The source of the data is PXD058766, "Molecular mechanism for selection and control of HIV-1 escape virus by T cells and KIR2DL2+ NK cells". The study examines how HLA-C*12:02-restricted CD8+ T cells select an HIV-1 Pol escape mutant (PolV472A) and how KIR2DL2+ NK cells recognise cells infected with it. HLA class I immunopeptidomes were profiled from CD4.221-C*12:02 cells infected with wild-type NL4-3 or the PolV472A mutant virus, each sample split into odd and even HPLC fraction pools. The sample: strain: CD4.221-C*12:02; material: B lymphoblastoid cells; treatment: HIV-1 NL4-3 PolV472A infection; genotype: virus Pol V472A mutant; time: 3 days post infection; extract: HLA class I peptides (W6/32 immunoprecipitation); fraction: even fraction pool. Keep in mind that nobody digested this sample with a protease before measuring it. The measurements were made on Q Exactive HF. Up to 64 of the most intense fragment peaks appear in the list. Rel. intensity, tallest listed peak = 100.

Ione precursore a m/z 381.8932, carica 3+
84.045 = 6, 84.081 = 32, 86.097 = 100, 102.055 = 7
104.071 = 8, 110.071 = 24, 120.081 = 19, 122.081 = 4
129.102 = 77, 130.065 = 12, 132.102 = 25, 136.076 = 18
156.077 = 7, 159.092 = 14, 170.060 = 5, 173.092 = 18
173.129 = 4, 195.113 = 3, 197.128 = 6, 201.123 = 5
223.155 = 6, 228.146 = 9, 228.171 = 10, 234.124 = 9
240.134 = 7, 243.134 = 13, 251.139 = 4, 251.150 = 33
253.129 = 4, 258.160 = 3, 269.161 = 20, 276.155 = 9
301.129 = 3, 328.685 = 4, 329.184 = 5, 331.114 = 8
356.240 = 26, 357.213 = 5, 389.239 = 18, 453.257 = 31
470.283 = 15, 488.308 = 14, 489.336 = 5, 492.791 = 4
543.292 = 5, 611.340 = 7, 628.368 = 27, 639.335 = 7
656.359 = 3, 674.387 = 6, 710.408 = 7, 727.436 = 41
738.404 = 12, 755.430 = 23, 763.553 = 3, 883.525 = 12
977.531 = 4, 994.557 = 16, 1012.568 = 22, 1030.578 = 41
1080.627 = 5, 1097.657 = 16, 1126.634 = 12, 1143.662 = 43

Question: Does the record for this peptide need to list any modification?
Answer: No reportable modification.

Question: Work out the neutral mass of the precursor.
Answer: The neutral mass is 1142.658 Da, from (m/z − 1.00728) × 3.

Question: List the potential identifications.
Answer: RAKNWVKEL
Assignment confidence: almost certain, 99%

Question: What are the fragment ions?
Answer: 86.10 imm(L/I), 1143.66 precursor, 727.44 a6, 84.08 imm(K-NH3), 453.26 b4-NH3, 628.37 a5, 356.24 b3, 132.10 y1, 755.43 b6, 1012.57 b8, 389.24 y3, 994.56 b8-H2O, 470.28 b4, 159.09 imm(W), 488.31 y4, 243.13 y2-H2O, 883.53 b7, 738.40 b6-NH3, 228.15 b2, 102.06 imm(E), 639.34 b5-NH3, 674.39 y5, 84.05 imm(E-H2O), 329.18 y5-NH3^2+, 543.29 internal WVKE, 357.21 internal VKE, 328.69 b5^2+, 656.36 b5

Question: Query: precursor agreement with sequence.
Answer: Calculation gives m/z 381.8926, hence an error of +1.5 ppm.

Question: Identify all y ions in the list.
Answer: y1, y3, y4 and y5.

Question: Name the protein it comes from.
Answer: Ras-related protein Rab-5A (RAB5A, P20339, Homo sapiens), residues 110 to 118; the same sequence is also encoded elsewhere (other genes: 1).

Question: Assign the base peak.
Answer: Assignment for m/z 86.097: imm(L/I), i.e. the immonium ion of leucine or isoleucine.